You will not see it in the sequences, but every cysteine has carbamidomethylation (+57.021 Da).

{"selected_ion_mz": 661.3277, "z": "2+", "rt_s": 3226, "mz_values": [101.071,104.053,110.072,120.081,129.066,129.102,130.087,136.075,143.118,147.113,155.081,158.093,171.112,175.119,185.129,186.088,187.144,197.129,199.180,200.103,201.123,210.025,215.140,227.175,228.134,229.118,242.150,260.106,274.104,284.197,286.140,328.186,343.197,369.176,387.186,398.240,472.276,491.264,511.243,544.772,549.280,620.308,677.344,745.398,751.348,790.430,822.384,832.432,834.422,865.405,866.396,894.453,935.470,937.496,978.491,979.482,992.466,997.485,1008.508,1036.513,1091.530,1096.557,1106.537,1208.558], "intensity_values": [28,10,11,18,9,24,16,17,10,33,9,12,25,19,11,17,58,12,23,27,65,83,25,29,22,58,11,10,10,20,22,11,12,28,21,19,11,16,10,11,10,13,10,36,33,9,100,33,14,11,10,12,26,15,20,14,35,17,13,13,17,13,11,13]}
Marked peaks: 147.113 y1+ +K, 491.264 y4+ +CLA, 620.308 y5+ +E, 751.348 y6+ +M, 822.384 y7+ +A, 935.470 y8+ +I, 1036.513 y9+ +T, 1208.558 y11+ +GD, 171.112 b2+ +LG, 286.140 b3+ +D, 387.186 b4+ +T, 129.102 y1-H2O+, 130.087 y1-NH3+, 201.123 y2-NH3+, 369.176 b4-H2O+, 143.118 a2+, 274.104 int GDT, 104.053 immonium M
Candidate peptides:
1. LGDTIAMECLAK 0.99
Mass error: -0.7 ppm | Intensity explained: 35% | Species: Homo sapiens | Residues the ladder does not order: C9-A11

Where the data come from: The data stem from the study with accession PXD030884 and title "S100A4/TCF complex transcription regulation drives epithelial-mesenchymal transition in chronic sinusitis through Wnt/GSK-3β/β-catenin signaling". The sample was obtained from Homo sapiens. Recorded for this sample: material: nasal mucosa tissue; clinical group: chronic rhinosinusitis. Peptides were generated by digestion with trypsin. Mass spectrometer Q Exactive HF, fragmentation HCD.